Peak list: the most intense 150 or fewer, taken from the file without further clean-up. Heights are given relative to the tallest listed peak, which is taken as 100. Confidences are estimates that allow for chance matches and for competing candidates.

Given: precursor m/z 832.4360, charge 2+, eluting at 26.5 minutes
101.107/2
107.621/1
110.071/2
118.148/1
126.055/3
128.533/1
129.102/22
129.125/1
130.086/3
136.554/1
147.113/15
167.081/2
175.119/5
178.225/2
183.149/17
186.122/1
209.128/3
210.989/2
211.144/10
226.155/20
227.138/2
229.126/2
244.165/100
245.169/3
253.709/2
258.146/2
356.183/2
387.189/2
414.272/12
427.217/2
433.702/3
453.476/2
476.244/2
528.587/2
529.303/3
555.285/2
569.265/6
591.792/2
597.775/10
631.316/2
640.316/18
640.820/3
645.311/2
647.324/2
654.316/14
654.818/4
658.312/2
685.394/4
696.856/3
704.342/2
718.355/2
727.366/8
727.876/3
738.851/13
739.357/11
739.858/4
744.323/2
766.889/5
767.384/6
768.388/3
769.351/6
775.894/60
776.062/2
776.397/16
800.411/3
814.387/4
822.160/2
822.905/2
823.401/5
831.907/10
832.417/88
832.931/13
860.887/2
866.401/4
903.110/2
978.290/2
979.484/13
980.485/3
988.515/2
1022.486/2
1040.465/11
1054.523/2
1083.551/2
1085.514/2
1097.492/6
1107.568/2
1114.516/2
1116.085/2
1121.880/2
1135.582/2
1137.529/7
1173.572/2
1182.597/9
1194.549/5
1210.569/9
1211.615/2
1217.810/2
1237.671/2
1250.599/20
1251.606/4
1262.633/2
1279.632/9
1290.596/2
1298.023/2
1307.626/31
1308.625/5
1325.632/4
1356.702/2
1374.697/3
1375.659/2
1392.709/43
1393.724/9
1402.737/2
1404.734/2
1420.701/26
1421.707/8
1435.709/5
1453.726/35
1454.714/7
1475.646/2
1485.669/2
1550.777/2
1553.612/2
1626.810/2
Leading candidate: IPPSSPREDGVDGLPK
Confidence in the match: very strong
Modified residues: none | Theoretical neutral mass: 1662.8577 Da | Error: -0.2 ppm | Residues whose order the peaks leave open: P3-S5, P6-E8, G10-V11
Explained peaks: 244.165 y2 | 775.894 y15++ | 1392.709 a14 | 1453.726 y14 | 1307.626 b13 | 1420.701 b14 | 129.102 y1-H2O | 1250.599 b12 | 226.155 y2-H2O | 183.149 a2 | 776.397 y15++ isotope | 147.113 y1 | 654.316 b13++ | 979.484 b9 | 414.272 y4 | 211.144 b2 | 1182.597 y11 | 1279.632 a13 | 1393.724 a14 isotope | 727.366 y14++ | 1421.707 b14 isotope | 767.384 y15-NH3++ | 766.889 y15-H2O++ | 1308.625 b13 isotope | 1435.709 y14-H2O | 654.818 b13++ isotope | 685.394 y7 | 1251.606 b12 isotope | 800.411 y8 | 980.485 b9 isotope | 529.303 y5 | 130.086 y1-NH3 | 245.169 y2 isotope | 645.311 b13-H2O++ | 1550.777 y15 | 1290.596 b13-NH3 | 227.138 y2-NH3 | 718.355 y14-H2O++ | 101.107 imm(K) | 1135.582 b11

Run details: Experimental condition: run type: standard. Precursors were fragmented using HCD. Material: synthetic peptides.